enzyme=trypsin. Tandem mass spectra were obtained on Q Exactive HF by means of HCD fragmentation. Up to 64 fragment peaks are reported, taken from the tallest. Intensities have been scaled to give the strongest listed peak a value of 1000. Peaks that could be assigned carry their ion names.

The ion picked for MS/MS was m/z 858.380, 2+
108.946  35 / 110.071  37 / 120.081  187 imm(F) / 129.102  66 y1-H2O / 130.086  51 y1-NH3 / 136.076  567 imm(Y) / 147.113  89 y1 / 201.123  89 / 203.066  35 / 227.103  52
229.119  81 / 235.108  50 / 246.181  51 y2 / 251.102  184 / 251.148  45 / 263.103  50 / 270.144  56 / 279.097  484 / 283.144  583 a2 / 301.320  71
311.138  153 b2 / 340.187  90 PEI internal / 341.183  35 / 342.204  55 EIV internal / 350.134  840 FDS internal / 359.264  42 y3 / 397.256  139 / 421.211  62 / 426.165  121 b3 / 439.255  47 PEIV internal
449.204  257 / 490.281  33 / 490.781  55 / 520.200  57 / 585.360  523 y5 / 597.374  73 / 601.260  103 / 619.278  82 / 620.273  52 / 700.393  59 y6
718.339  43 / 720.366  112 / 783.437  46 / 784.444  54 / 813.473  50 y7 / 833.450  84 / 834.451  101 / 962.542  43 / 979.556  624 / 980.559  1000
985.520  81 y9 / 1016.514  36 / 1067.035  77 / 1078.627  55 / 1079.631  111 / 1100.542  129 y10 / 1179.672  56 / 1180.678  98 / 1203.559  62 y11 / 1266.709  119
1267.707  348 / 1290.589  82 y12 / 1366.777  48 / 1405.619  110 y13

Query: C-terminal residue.
Lysine (K).

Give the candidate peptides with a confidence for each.
YFDSCN(+0.98)GDLDPEIVK, 0.99

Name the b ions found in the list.
b2 and b3.

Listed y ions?
y1, y2, y3, y5, y6, y7, y9, y10, y11, y12 and y13.